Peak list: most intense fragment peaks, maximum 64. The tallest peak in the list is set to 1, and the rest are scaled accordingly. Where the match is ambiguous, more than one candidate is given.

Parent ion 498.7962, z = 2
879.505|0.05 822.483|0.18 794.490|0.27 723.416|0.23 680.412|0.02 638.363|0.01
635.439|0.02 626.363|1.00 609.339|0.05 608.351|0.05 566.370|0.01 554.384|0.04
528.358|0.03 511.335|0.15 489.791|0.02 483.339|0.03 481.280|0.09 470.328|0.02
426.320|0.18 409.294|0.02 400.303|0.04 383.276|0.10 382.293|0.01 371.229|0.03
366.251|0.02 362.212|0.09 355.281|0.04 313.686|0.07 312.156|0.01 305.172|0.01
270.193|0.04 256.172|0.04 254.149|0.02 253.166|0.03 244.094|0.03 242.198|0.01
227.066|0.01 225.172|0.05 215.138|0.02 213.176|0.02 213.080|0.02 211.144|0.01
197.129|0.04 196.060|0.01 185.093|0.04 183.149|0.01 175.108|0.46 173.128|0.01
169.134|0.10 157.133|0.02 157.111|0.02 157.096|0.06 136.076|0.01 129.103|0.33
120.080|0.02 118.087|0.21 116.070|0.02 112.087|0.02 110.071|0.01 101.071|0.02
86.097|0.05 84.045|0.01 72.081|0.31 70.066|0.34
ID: RLLQDPVGV, confident, 99%
Modifications: none | Elemental formula: C44H77N13O13 | Mass error: +1.5 ppm | Share of listed intensity explained: 79% | Backbone bonds with an ion: 7 of 8 | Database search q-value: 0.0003 | Source protein: Regulator of G-protein signaling 12 (RGS12, O14924) | Position in protein: 718-726
Interpreted peaks: {"b5": 626.363, "y2": 175.108, "imm. P": 70.066, "imm. V": 72.081, "a7": 794.490, "b6": 723.416, "y1": 118.087, "b7": 822.483, "b4": 511.335, "PV-CO internal": 169.134, "b3": 383.276, "b6++": 362.212, "b5++": 313.686, "y2-H2O": 157.096, "b5-H2O": 608.351, "b8": 879.505, "imm. L/I": 86.097, "b5-NH3": 609.339, "PV internal": 197.129, "a3": 355.281, "b4++": 256.172, "b2": 270.193, "y4": 371.229, "b2-NH3": 253.166, "a4": 483.339, "QD internal": 244.094, "parent-H2O++": 489.791, "imm. R-NH3": 112.087, "PVG internal": 254.149, "imm. Q": 101.071, "b3-NH3": 366.251, "DPV internal": 312.156, "a2": 242.198, "b5-NH3++": 305.172, "imm. Q-NH3": 84.045}

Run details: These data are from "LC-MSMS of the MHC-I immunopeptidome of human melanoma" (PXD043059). Material from Homo sapiens was analysed. The samples were not digested with a protease. Spectra from orbitrap.